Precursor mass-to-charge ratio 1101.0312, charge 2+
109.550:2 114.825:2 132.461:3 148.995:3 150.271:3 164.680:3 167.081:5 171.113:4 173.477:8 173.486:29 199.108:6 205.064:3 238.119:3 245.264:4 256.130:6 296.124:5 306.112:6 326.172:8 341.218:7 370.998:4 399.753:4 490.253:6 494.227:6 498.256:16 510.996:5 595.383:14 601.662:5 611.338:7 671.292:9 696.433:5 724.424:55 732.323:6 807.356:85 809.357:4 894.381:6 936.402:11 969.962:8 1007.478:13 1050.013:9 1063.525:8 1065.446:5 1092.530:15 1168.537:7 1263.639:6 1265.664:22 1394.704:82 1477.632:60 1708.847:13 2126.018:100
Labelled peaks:
494.227  y5
807.356  y8 +PSE
936.402  y9 +E
1065.446  y10 +E
1477.632  y14
595.383  b6
724.424  b7 +E
1265.664  b12
1394.704  b13 +E
2126.018  b20
171.113  y2-18
696.433  a7
1092.530  precursor-17^2+
199.108  internal PT
205.064  internal M[Oxidation]G
238.119  internal PTG-18
256.130  internal PTG
306.112  internal TM[Oxidation]G
326.172  internal PLD
498.256  internal PTGLE
671.292  internal PLDSEE
Proposed peptides:
1. LLPTGLEPLDSEEPSETM[Oxidation]GLG - 90%
Modifications: oxidation on M18
Molecular formula: C94H153N21O37S
Precursor mass error: +1.0 ppm
Bond coverage: 7 of 20
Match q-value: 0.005
Protein: Podocalyxin-like protein 2 (PODXL2, Q9NZ53)
Location: 51-71
Measured neutral mass: 2200.048 Da

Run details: Origin (species): Homo sapiens. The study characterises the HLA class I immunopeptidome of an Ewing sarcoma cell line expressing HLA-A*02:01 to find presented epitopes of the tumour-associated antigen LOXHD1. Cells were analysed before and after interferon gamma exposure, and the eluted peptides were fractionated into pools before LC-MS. The analysis was done without digesting the sample with a protease. Tandem mass spectra were obtained on Orbitrap Fusion.